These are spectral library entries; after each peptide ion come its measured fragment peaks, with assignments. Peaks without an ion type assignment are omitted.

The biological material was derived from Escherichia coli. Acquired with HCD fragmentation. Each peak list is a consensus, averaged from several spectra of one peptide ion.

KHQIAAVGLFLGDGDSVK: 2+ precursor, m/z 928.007
129.102 47 y1-H2O
130.086 11 y1-NH3
147.113 24 y1
246.181 11 y2
248.150 12 b2-H2O
249.135 9 b2-NH3
266.125 41 internal HQ
266.161 68 b2
333.213 32 y3
376.209 27 b3-H2O
377.192 22 b3-NH3
379.207 20 internal HQI
394.219 37 b3
450.243 11 internal HQIA
479.309 10 a4
489.293 11 b4-H2O
490.278 19 b4-NH3
505.261 67 y5
507.305 32 b4
561.317 9 b5-NH3
578.341 27 b5
649.378 28 b6
677.307 48 y7
720.453 7 a7
748.447 49 b7
790.389 29 y8
796.416 8 b16-H2O^2+
846.443 13 b17-NH3^2+
854.954 9 b17^2+
863.959 72 y17^2+
918.556 20 b9
919.000 20 p-H2O^2+
919.500 29 p-NH3^2+
937.461 37 y9
1050.548 16 y10
1065.621 17 b10
1107.567 100 y11
1178.709 16 b11
1206.636 45 y12
1277.673 54 y13
1348.710 83 y14
1350.742 22 b13
1461.795 61 y15
1522.800 8 b15
1571.845 7 y16-H2O
1572.828 28 y16-NH3
1589.853 54 y16
Probability: 99%